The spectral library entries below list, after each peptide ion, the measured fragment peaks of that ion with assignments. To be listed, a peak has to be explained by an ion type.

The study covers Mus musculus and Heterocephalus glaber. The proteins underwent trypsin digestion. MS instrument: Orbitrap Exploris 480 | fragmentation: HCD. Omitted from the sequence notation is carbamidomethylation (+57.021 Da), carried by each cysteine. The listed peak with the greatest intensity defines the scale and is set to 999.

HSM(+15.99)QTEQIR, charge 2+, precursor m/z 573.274
[110.071, 999] [H immonium]
[175.119, 126] [y1]
[197.103, 124] [a2]
[225.099, 340] [b2]
[416.264, 84] [y3]
[541.274, 556] [parent-CH4SO++]
[564.267, 265] [parent-H2O++]
[646.356, 123] [y5]
[774.416, 188] [y6]
[857.452, 398] [y7-CH4SO]
[921.450, 118] [y7]
[944.482, 719] [y8-CH4SO]
[1008.483, 236] [y8]
Confidence in the match: 0.99

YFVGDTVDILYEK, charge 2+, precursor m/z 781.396
[120.081, 269] [F immonium]
[129.103, 76] [y1-H2O]
[136.076, 550] [Y immonium]
[147.113, 56] [y1]
[219.149, 58] [internal FV-CO]
[247.145, 33] [internal FV]
[258.146, 52] [y2-H2O]
[276.157, 42] [y2]
[283.144, 999] [a2]
[311.139, 504] [b2]
[373.172, 39] [internal VGDT]
[429.235, 28] [internal TVDI]
[431.178, 28] [internal DTVD]
[439.219, 188] [y3]
[552.306, 185] [y4]
[665.391, 106] [y5]
[879.478, 61] [y7]
[980.532, 84] [y8]
[1095.557, 60] [y9]
[1134.567, 43] [y10-H2O]
[1152.578, 410] [y10]
[1251.646, 280] [y11]
Confidence in the match: 0.99

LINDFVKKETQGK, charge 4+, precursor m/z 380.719
[120.081, 801] [F immonium]
[129.102, 996] [y1-H2O]
[147.114, 310] [y1]
[199.180, 698] [a2]
[204.135, 234] [y2]
[230.078, 231] [internal ND]
[377.144, 321] [internal NDF]
[409.741, 504] [y7++]
[433.243, 239] [y4]
[459.268, 245] [y8++]
[532.807, 778] [y9++]
[562.283, 493] [y5]
[590.321, 716] [y10++]
[638.833, 554] [y11-NH3++]
[647.343, 999] [y11++]
[690.380, 658] [y6]
[818.473, 581] [y7]
[917.536, 241] [y8]
Confidence in the match: 0.99

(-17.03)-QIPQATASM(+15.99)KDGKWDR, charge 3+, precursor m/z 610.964
[175.119, 324] [y1]
[197.130, 183] [a2]
[297.157, 201] [internal PQA]
[476.223, 195] [y3]
[536.260, 999] [y14+++]
[569.768, 127] [y9++]
[605.292, 208] [y10++]
[655.816, 347] [y11++]
[659.332, 410] [y12-CH4SO++]
[661.342, 375] [y5]
[682.317, 131] [y12-H2O++]
[691.327, 559] [y12++]
[746.851, 354] [y13-NH3++]
[776.367, 269] [y6]
[904.454, 140] [y7]
Confidence in the match: 0.99